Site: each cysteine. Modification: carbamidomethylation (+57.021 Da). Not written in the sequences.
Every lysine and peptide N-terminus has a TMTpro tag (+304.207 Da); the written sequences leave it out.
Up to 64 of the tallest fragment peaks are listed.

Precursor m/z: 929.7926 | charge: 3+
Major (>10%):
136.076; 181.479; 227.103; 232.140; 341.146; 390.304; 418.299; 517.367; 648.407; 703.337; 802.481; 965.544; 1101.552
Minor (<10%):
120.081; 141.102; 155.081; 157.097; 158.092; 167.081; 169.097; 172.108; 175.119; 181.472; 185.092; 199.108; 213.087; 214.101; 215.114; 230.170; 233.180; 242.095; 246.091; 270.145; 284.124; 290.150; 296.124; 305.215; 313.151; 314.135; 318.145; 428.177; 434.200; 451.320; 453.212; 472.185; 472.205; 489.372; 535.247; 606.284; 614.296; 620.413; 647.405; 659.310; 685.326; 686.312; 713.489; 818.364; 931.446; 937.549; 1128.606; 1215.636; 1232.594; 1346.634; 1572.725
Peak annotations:
175.119 y1 +R
232.140 y2 +G
434.200 y4 +SD
535.247 y5 +T
606.284 y6 +A
703.337 y7 +P
818.364 y8 +D
931.446 y9 +L
1101.552 y11 +GL
1232.594 y12 +M
1346.634 y13 +N
1572.725 y15 +PE
418.299 b1 +I
517.367 b2 +V
648.407 b3 +M
802.481 b5 +PG
965.544 b6 +Y
1128.606 b7 +Y
1215.636 b8 +S
158.092 y1-NH3
215.114 y2-NH3
685.326 y7-H2O
686.312 y7-NH3
390.304 a1
489.372 a2
620.413 a3
937.549 a6
141.102 int PA-CO
155.081 int PG
157.097 int SP-CO
167.081 int SP-H2O
169.097 int PA
185.092 int SP
199.108 int PE-CO
213.087 int DP
227.103 int PE
246.091 int NM
270.145 int PAT
284.124 int DPA
296.124 int SPE-H2O
314.135 int SPE
318.145 int PGY
341.146 int PEN
428.177 int SPEN
472.185 int PENM
472.205 int PATSD
136.076 Imm-Y
305.215 intact tag
Putative IDs:
- IVMPGYYSPENMGLLDPATSDGR [0.99]
Calculated mass: 2786.3580 Da; Bonds covered: 18 of 22; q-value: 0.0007; Observed mass: 2786.356 Da; Peptide ends: one end was not made by the enzyme; Residues the ladder does not order: P4-G5, P9-E10, G13-L14, S20-D21

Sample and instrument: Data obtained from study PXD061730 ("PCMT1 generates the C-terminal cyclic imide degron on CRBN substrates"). The study covers Homo sapiens and Mus musculus. Sample details: run type: fraction series; material: hippocampus; tmt channels: wild type and Crbn knockout mice (4 each); fraction: 14. Cleavage enzyme: trypsin. Data were collected with HCD fragmentation on Orbitrap Eclipse.